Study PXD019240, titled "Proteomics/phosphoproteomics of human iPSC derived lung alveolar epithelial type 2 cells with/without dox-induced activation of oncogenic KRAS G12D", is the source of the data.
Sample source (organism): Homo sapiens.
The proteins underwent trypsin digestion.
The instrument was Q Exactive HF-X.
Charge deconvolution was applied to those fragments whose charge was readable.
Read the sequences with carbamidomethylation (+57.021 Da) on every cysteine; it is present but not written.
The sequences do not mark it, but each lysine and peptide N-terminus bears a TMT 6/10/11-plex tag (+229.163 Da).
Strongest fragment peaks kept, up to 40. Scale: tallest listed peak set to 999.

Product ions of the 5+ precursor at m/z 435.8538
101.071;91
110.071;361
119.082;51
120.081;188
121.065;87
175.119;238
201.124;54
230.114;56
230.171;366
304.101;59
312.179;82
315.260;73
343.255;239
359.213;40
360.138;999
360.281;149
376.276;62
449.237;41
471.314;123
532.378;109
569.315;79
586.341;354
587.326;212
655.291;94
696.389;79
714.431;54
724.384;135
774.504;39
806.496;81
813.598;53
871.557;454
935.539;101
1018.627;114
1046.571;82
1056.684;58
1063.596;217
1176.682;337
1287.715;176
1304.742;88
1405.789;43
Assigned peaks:
- 175.119: y1
- 312.179: y2
- 449.237: y3
- 806.496: y4
- 935.539: y5
- 1063.596: y6
- 1176.682: y7
- 1304.742: y8
- 1405.789: y9
- 343.255: b1
- 471.314: b2
- 586.341: b3
- 1046.571: y6-NH3
- 1287.715: y8-NH3
- 569.315: b3-NH3
- 315.260: a1
- 230.114: int(TQ)
- 101.071: Imm-Q
- 110.071: Imm-H
- 230.171: whole tag
Call: LQDLATQLQEKHHR (0.99)
Chemical formula: C89[13C]8H161N27[15N]2O27
Mass error: +0.0 ppm
Order not fixed by the main ion series: L4-A5